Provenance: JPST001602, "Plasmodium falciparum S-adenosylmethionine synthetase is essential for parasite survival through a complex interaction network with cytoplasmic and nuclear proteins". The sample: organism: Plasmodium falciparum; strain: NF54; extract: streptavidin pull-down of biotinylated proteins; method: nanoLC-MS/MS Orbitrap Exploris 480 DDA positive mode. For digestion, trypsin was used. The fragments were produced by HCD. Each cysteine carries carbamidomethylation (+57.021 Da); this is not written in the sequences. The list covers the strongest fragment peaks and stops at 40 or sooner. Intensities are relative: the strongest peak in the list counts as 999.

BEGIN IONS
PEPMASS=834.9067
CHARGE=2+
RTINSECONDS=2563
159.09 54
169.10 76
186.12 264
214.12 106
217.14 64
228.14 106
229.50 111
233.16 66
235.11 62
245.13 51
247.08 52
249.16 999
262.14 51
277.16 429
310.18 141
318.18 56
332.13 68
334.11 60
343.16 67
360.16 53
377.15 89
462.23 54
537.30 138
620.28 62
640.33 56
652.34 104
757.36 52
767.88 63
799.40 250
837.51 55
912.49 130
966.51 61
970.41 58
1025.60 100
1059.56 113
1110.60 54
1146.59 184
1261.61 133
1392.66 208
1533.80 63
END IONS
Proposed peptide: YLMDSFIFDNIYK
Confidence in the match: 99%
PTMs: none
Molecular formula: C80H113N15O22S
Error: +5.0 ppm
Intensity explained: 68%
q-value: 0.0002
Precursor neutral mass: 1667.799 Da
Peak identities:
| m/z | ion |
|---|---|
| 249.16 | a(2) |
| 277.16 | b(2) |
| 799.40 | y(6) |
| 1392.66 | y(11) |
| 1146.59 | y(9) |
| 310.18 | y(2) |
| 537.30 | y(4) |
| 1261.61 | y(10) |
| 912.49 | y(7) |
| 1059.56 | y(8) |
| 228.14 | NI internal |
| 652.34 | y(5) |
| 377.15 | FDN internal |
| 343.16 | DNI internal |
| 217.14 | LM-CO internal |
| 235.11 | SF internal |
| 334.11 | MDS internal |
| 360.16 | LMD internal |
| 245.13 | LM internal |